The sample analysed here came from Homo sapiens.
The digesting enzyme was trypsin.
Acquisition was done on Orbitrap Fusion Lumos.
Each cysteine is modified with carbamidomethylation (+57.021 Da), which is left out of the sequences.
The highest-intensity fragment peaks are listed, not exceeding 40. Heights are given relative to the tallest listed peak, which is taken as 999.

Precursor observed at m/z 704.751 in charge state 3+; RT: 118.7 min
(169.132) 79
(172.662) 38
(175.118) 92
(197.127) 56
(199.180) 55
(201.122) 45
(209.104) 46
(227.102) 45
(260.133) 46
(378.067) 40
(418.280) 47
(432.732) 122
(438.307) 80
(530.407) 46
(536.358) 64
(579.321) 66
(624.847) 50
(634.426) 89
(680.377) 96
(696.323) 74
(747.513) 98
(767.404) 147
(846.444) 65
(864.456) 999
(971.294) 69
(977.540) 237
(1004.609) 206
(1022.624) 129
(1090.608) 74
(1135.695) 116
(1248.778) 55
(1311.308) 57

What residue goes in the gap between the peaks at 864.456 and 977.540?
The spacing of 113.084 matches leucine or isoleucine (L/I), whose residue mass is 113.084.

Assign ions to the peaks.
internal PV-CO 169.132, y1 175.118, internal PV 197.127, internal LS 201.122, y7 2+ 432.732, b4 438.307, y4 579.321, b6 634.426, y5 680.377, b7 747.513, y6 767.404, y7-H2O 846.444, y7 864.456, y8 977.540, b10-H2O 1004.609, b10 1022.624, b11 1135.695, b12 1248.778

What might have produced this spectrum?
KPVIPVLSSTILPSTYQIR
Certainty: 0.99

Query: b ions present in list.
b4, b6, b7, b10, b11 and b12.

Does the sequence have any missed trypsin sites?
There are none.

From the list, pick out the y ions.
y1, y4, y5, y6, y7 and y8.

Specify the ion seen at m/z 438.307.
Ion: b4. m/z: 438.307. Corresponds to the first 4 residues (KPVI), charge 1+.